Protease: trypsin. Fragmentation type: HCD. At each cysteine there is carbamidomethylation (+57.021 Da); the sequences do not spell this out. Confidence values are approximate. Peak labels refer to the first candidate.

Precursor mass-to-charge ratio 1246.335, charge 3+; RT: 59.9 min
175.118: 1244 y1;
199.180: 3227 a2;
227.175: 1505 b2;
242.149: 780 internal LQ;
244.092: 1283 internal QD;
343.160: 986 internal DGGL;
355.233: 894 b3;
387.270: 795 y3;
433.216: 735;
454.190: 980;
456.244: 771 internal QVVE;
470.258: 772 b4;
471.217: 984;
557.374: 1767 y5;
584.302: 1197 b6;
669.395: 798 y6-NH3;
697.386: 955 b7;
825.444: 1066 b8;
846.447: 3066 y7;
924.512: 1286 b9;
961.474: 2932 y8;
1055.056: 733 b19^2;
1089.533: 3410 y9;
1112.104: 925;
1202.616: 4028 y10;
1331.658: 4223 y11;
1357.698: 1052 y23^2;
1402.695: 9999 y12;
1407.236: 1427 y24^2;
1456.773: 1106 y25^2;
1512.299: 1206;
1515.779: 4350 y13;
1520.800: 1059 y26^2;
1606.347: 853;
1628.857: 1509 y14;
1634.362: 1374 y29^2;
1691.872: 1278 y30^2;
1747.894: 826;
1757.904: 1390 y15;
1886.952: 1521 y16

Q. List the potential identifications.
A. ILQDGGLQVVEKQNLSKEELIAELQDCEGLIVR
Match probability: 0.99